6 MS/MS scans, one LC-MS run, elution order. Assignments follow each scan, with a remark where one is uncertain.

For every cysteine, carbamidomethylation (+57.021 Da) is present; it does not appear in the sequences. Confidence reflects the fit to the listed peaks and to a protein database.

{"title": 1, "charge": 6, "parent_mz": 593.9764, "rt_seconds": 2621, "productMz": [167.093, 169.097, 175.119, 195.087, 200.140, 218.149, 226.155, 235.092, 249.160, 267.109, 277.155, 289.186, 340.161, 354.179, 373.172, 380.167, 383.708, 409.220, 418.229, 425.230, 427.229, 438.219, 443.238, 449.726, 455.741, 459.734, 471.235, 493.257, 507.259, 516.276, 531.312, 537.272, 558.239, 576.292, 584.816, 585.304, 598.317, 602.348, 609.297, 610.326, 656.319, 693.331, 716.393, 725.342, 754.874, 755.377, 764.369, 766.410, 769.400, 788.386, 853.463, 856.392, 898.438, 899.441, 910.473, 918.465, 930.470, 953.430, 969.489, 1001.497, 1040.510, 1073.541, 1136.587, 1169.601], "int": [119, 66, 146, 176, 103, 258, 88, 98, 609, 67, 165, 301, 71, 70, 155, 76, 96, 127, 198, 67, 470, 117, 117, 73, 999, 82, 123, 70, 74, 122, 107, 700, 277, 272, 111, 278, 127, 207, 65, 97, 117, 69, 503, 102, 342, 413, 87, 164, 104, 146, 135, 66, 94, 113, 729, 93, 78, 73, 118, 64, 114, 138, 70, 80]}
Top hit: not identified

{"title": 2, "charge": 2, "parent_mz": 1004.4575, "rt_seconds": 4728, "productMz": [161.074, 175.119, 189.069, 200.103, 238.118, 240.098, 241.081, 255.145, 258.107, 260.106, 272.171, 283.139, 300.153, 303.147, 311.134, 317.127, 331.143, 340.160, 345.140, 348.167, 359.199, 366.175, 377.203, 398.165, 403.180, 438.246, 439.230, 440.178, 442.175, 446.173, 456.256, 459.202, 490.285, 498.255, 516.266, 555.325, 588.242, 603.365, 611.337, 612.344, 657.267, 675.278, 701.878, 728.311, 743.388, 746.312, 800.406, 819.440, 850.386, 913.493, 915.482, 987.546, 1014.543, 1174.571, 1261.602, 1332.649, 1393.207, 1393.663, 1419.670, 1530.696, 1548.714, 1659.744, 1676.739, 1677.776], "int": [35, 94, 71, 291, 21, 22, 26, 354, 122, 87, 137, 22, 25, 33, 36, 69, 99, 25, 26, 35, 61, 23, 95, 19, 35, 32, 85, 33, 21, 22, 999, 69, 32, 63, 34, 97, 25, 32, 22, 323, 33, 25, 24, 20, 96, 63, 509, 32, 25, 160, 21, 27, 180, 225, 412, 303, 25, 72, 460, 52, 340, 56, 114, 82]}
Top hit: unknown

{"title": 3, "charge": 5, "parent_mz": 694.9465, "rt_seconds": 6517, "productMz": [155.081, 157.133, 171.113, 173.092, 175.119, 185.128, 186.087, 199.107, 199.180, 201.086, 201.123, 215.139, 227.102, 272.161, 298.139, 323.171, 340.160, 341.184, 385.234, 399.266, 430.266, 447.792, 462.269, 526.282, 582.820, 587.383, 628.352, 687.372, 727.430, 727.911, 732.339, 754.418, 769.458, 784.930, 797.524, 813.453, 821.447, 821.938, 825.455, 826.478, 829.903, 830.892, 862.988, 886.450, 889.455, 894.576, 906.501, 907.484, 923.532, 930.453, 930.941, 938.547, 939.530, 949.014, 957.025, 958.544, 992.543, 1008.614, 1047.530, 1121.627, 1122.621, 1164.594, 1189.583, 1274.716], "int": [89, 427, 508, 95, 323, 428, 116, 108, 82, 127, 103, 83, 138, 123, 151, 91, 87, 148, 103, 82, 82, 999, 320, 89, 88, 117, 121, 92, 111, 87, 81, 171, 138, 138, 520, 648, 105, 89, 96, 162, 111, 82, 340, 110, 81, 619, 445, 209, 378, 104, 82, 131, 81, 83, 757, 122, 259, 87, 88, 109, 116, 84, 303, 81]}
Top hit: unknown

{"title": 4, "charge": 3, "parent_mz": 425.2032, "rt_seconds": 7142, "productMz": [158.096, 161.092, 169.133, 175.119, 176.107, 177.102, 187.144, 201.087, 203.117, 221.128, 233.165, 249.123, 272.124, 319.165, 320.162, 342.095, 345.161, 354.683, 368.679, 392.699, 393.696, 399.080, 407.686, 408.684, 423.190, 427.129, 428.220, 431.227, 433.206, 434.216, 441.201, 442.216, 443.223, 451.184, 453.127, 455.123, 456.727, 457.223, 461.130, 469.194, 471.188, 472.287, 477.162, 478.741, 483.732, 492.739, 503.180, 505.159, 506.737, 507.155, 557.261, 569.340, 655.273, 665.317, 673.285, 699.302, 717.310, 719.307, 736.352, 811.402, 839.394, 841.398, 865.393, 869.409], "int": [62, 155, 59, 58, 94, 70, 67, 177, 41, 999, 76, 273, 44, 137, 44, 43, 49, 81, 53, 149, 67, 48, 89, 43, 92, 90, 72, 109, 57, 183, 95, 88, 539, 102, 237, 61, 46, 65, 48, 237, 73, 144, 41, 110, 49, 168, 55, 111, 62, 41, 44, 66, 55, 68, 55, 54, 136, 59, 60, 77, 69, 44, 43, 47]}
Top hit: no reliable match

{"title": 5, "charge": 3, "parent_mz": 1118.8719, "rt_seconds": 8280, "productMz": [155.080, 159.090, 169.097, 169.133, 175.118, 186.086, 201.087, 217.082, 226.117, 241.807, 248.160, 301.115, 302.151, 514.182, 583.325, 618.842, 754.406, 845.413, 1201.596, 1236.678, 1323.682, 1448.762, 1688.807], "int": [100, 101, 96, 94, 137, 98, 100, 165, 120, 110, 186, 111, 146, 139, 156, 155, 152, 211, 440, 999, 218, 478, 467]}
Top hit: no confident match

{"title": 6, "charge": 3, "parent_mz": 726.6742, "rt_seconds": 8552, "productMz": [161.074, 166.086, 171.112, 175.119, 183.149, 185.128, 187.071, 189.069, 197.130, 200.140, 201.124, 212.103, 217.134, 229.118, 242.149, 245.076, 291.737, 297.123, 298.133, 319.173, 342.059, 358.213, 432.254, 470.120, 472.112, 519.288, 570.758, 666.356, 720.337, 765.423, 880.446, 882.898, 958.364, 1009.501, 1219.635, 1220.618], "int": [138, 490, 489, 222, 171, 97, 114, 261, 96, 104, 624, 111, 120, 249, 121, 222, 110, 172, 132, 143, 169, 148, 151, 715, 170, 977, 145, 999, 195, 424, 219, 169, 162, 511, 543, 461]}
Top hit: no peptide assigned

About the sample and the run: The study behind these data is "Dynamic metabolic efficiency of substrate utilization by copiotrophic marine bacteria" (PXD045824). Species in the dataset: Alteromonas macleodii and Ruegeria pomeroyi DSS-3. Sample details: strain: DSS-3; material: cells; medium: acetate. Proteins were digested with trypsin. Instrument: Orbitrap Fusion.